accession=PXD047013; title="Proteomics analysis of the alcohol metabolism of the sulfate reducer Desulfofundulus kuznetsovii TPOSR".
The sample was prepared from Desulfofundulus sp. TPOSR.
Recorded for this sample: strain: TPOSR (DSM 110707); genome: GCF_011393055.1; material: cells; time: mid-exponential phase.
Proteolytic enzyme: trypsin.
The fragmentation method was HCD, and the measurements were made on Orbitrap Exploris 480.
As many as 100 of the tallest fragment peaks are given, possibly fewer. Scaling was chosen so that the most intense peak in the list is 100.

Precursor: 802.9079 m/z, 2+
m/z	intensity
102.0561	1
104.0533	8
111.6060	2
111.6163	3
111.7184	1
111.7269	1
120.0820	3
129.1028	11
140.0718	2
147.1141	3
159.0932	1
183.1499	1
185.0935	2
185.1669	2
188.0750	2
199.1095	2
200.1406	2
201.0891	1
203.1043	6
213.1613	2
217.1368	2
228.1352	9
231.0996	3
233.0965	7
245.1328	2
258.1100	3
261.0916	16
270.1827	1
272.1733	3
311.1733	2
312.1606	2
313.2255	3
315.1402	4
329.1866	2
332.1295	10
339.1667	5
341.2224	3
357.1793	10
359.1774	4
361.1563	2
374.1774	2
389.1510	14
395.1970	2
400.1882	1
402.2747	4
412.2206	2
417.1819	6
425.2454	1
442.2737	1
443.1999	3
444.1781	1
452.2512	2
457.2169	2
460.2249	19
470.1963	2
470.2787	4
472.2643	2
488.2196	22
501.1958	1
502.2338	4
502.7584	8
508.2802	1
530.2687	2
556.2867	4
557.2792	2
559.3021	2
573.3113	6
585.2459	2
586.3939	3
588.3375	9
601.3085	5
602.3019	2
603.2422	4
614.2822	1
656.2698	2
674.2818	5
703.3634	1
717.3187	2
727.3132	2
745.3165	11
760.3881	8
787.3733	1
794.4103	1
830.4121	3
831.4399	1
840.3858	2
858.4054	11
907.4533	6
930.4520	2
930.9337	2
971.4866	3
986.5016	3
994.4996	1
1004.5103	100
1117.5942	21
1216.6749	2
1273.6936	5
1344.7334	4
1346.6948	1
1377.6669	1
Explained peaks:
| m/z | ion |
|---|---|
| 1004.5103 | y10 |
| 488.2196 | b5 |
| 1117.5942 | y11 |
| 460.2249 | a5 |
| 261.0916 | b2 |
| 389.1510 | b4 |
| 129.1028 | y1-H2O |
| 357.1793 | int EAGV |
| 332.1295 | b3 |
| 588.3375 | y6 |
| 228.1352 | int AGV |
| 760.3881 | y8 |
| 502.7584 | y10^2+ |
| 104.0533 | immonium M |
| 233.0965 | a2 |
| 573.3113 | a6 |
| 417.1819 | int PFGD |
| 907.4533 | y9 |
| 601.3085 | b6 |
| 1273.6936 | y13 |
| 1344.7334 | y14 |
| 603.2422 | int PFGDGE |
| 402.2747 | y4 |
| 341.2224 | int AGVI |
| 986.5016 | y10-H2O |
| 147.1141 | y1 |
| 120.0820 | immonium F |
| 258.1100 | int EAG |
| 313.2255 | y3-H2O |
| 559.3021 | y11^2+ |
| 213.1613 | int VI |
| 361.1563 | a4 |
| 1216.6749 | y12 |
| 185.1669 | int VI-CO |
| 703.3634 | y7 |
| 201.0891 | int EA |
| 102.0561 | immonium E |
| 270.1827 | int GVI |
Putative peptide: MEAGVIPFGDGEAAIK
ID confidence: 0.99
PTMs: none
Molecular formula: C71H113N17O23S
Calculated monoisotopic mass: 1603.7916 Da
Mass error: +6.0 ppm
Bond coverage: 11 of 15
Precursor neutral mass: 1603.801 Da
Termini: one end was not made by the enzyme